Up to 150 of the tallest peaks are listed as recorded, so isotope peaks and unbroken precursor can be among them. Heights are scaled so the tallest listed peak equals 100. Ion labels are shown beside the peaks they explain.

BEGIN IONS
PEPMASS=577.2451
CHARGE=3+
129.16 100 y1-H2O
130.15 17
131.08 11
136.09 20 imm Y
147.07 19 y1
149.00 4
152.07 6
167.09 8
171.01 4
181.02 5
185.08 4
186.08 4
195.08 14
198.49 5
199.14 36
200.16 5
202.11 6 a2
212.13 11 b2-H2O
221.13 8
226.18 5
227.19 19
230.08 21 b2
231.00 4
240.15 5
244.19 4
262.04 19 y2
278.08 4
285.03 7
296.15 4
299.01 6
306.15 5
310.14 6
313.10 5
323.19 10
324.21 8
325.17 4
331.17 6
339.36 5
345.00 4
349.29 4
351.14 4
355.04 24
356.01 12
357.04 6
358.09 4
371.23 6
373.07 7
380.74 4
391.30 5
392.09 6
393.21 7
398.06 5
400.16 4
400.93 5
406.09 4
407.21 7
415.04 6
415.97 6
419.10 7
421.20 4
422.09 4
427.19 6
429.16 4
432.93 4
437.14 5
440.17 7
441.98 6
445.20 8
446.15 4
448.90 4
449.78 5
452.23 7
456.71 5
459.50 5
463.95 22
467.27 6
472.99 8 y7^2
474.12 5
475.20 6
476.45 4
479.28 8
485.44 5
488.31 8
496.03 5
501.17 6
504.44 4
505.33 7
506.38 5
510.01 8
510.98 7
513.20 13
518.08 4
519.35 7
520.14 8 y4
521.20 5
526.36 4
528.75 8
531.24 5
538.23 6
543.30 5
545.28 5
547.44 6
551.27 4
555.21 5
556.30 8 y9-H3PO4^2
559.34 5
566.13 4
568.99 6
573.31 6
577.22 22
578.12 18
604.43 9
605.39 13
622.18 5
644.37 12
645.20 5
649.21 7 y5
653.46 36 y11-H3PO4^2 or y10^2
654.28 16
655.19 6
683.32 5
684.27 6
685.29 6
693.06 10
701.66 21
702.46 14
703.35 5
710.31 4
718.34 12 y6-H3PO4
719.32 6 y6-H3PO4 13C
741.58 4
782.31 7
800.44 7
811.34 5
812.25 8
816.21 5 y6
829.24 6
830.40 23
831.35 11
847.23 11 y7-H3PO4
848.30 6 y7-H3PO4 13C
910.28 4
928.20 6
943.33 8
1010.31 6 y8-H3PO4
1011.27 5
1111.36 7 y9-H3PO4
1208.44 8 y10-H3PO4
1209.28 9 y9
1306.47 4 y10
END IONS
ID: TKPPPTYES(ph)EEEDK
Match confidence: moderate
Alternative assignments: TKPPPT(ph)YESEEEDK - very low; TKPPPTY(ph)ESEEEDK - very low
The peaks do not settle the modification site.
Organism: Mus musculus; Neutral mass: 1728.713 Da

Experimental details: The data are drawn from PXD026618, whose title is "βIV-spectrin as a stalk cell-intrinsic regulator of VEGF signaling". The specimen is from Mus musculus. The sample: material: endothelial cells; extract: phosphopeptide enrichment, TiO2. For these measurements the instrument was Orbitrap Fusion Lumos. Fragment masses are of low resolution, good to about 0.5 m/z.